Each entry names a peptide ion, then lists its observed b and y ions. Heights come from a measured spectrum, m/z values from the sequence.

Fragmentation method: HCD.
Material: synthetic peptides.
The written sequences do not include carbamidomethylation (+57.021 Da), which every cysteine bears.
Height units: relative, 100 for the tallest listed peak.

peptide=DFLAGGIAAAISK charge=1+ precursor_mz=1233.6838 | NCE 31
234.145 30 y2
263.103 26 b2
347.229 22 y3
376.187 25 b3
418.266 55 y4
447.224 26 b4
489.303 65 y5
560.340 93 y6
561.267 100 b6
674.351 78 b7
730.446 23 y8
745.388 72 b8
787.467 62 y9
816.425 90 b9
858.504 36 y10
887.462 81 b10
1000.546 33 b11

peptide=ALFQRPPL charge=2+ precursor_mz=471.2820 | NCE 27
132.102 2 y1
185.128 27 b2
229.155 2 y2
326.207 12 y3
332.197 4 b3
357.208 2 b6^2
379.221 49 y6^2
435.763 6 y7^2
482.309 22 y4
610.367 46 y5
616.357 8 b5
757.436 100 y6
870.520 1 y7

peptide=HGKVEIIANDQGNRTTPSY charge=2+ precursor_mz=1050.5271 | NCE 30
195.088 74 b2
323.183 65 b3
366.166 42 y3
422.251 40 b4
551.294 70 b5
664.378 86 b6
777.462 71 b7
848.499 33 b8
867.948 26 b16^2
895.427 17 y8
953.487 25 y17^2
959.990 16 b18^2
962.542 14 b9
981.998 30 y18^2
1023.485 69 y9
1077.569 36 b10
1138.512 20 y10
1252.555 44 y11
1323.592 100 y12
1436.676 62 y13
1549.760 33 y14
1678.803 27 y15
1777.871 19 y16

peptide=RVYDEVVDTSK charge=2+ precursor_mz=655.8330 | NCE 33
147.113 31 y1
234.145 42 y2
256.177 1 b2
332.158 2 b5^2
335.193 39 y3
381.693 3 b6^2
419.240 4 b3
431.227 2 b7^2
450.219 19 y4
488.740 2 b8^2
534.267 42 b4
549.288 7 y5
648.356 3 y6
663.310 52 b5
762.378 60 b6
777.399 5 y7
861.446 26 b7
892.426 2 y8
976.473 100 b8
1055.489 1 y9
1077.521 13 b9
1154.558 2 y10
1164.553 9 b10

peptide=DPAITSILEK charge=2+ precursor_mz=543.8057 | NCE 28
147.113 5 y1
213.087 32 b2
276.155 7 y2
284.124 100 b3
389.239 8 y3
397.208 20 b4
486.292 32 y9^2
498.256 6 b5
502.324 3 y4
589.356 15 y5
690.403 86 y6
803.487 35 y7
874.524 25 y8

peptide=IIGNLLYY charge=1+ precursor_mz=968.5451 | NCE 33
227.175 28 b2
284.197 5 b3
345.145 10 y2
398.240 100 b4
511.324 54 b5
624.408 10 b6
787.471 3 b7

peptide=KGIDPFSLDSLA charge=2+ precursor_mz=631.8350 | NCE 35
186.124 1 b2
203.139 41 y2
290.171 4 y3
299.208 12 b3
329.682 2 b6^2
373.198 10 b7^2
414.235 70 b4
429.740 3 b8^2
487.253 7 b9^2
511.287 6 b5
530.769 16 b10^2
658.356 41 b6
745.388 71 b7
849.435 1 y8
858.472 40 b8
973.499 54 b9
1060.531 100 b10
1173.615 3 b11

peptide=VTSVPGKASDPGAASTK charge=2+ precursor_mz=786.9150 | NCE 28
147.113 2 y1
201.123 8 b2
248.160 4 y2
288.155 8 b3
335.193 5 y3
387.224 8 b4
406.230 3 y4
516.770 2 y11^2
534.288 1 y6
545.280 2 y12^2
593.807 100 y13^2
631.341 92 y7
643.341 10 y14^2
686.857 10 y15^2
737.381 5 y16^2
740.430 4 b8
746.368 3 y8
833.400 8 y9
904.437 12 y10
942.489 46 b10
1032.532 2 y11
1089.553 5 y12
1186.606 75 y13
1238.638 1 b14
1372.707 2 y15

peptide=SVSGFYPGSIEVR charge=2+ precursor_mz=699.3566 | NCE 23
175.119 2 y1
187.108 16 b2
274.140 6 b3
274.187 3 y2
331.161 4 b4
379.214 6 y7^2
403.230 3 y3
460.745 10 y8^2
478.230 10 b5
516.314 2 y4
603.346 1 y5
606.306 17 y11^2
641.293 9 b6
660.367 5 y6
757.420 100 y7
920.484 29 y8
1067.552 5 y9
1124.573 7 y10
1211.605 14 y11

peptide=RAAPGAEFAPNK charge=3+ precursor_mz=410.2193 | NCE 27
147.113 5 y1
179.608 1 y3^2
198.621 2 b4^2
215.126 2 y4^2
227.132 2 b5^2
261.156 9 y2
262.651 5 b6^2
288.661 6 y5^2
299.183 28 b3
327.172 4 b7^2
358.208 95 y3
396.235 1 b4
429.246 37 y4
453.257 100 b5
465.738 2 y9^2
524.294 80 b6
576.314 51 y5
653.337 62 b7
705.357 18 y6
776.394 4 y7
800.405 7 b8
833.415 4 y8
871.442 1 b9

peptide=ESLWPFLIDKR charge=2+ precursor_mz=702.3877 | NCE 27
175.119 3 y1
217.082 4 b2
303.214 18 y2
330.166 22 b3
418.241 3 y3
444.769 16 y7^2
516.245 11 b4
531.325 4 y4
537.808 16 y8^2
594.350 4 y9^2
637.866 3 y10^2
644.409 4 y5
791.477 5 y6
888.530 100 y7
1074.609 8 y8

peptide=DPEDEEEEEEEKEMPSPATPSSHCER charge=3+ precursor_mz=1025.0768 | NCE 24
213.087 14 b2
342.130 36 b3
436.688 21 y7^2
457.157 36 b4
487.211 14 y8^2
571.256 71 y10^2
586.199 21 b5
663.299 93 y12^2
688.283 14 y5
715.242 21 b6
728.819 21 y13^2
809.300 57 b13^2
844.284 29 b7
857.388 21 y15^2
872.368 100 y7
874.820 14 b14^2
921.909 14 y16^2
973.416 21 y8
986.430 14 y17^2
1050.952 14 y18^2
1101.431 21 b19^2
1115.473 21 y19^2
1141.505 50 y10
1179.994 14 y20^2
1228.537 14 y11
1244.516 14 y21^2
1325.590 64 y12
1366.550 14 y23^2
1748.633 21 b14